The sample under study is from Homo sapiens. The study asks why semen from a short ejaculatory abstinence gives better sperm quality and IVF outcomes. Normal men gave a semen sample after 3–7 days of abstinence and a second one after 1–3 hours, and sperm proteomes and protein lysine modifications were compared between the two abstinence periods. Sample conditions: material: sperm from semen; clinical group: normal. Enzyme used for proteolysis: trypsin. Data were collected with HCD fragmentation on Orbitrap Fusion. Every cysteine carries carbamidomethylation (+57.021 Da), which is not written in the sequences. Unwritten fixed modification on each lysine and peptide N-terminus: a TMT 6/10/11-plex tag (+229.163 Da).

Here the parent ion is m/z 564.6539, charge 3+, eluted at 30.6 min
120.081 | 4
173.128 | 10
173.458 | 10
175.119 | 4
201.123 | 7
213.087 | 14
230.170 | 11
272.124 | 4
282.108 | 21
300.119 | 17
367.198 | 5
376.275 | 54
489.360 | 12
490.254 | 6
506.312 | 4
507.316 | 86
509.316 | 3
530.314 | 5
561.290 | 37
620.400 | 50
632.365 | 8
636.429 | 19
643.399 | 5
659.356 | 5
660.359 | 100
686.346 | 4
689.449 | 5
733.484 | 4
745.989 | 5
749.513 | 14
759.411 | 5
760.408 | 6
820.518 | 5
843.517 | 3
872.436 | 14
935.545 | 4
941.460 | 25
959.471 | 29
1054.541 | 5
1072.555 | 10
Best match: EMAVPDSLLMK (prob. 99%)
Intensity explained: 81% | Bond coverage: 9 of 10 | Organism: Homo sapiens | Order not fixed by the main ion series: E1-M2
Peaks accounted for:
173.128  int(SL-CO)
201.123  int(SL)
213.087  int(PD)
230.170  cleaved tag
282.108  int(PDS-H2O)
300.119  int(PDS)
376.275  y1
490.254  b2
507.316  y2
561.290  b3
620.400  y3
632.365  a4
660.359  b4
733.484  y4
820.518  y5
872.436  b6
935.545  y6
941.460  b7-H2O
959.471  b7
1054.541  b8-H2O
1072.555  b8